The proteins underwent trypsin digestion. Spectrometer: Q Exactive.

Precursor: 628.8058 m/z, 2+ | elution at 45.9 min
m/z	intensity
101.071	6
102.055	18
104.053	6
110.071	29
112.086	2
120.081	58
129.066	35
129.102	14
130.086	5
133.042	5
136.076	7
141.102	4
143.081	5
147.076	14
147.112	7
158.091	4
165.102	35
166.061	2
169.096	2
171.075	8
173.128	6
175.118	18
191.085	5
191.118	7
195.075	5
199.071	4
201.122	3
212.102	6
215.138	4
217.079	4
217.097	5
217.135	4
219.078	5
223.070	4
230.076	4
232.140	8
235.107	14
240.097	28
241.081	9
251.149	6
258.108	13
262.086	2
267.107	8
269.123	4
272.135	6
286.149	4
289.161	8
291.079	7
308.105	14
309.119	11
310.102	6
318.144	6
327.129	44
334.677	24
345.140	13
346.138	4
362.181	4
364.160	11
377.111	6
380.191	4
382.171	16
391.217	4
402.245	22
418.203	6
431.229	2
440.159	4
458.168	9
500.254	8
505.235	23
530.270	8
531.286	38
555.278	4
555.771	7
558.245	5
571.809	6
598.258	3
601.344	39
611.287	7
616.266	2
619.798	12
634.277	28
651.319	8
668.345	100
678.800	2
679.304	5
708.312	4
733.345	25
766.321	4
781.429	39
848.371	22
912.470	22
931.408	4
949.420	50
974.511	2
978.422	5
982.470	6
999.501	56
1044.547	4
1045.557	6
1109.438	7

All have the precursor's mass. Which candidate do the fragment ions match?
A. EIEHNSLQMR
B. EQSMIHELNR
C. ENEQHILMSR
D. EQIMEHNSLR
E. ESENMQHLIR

Final answer: B, EQSMIHELNR. The b and y ion matches total 1 for A, 13 for B, 1 for C, 4 for D and 2 for E.

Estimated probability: 0.99
Peaks accounted for: y5 668.345 | y8 999.501 | b3-H2O 327.129 | y6 781.429 | y4 531.286 | imm(H) 110.071 | b2-H2O 240.097 | y5²⁺ 334.677 | y3 402.245 | y7 912.470 | a1 102.055 | y1 175.118 | b2 258.108 | b3 345.140 | prec-H2O²⁺ 619.798 | b2-NH3 241.081 | b4-H2O 458.168 | y8²⁺ 500.254 | y2 289.161 | y5-NH3 651.319 | internal HE 267.107 | y9-NH3²⁺ 555.771 | imm(Q) 101.071 | y2-NH3 272.135 | internal IH 251.149 | imm(M) 104.053 | y8-NH3 982.470 | internal SM-CO 191.085 | internal SM 219.078 | y1-NH3 158.091 | internal IHE 380.191 | internal IHE-H2O 362.181 | b6-H2O 708.312 | y9-H2O²⁺ 555.278 | y6²⁺ 391.217 | imm(R-NH3) 112.086
Probably mixed in: FC(+57.02)TDVESGEGR [z=2] - y2 232.140 | b2 308.105 | y4 418.203 | y5 505.235 | y6 634.277 | y7 733.345 | y8 848.371 | y9 949.420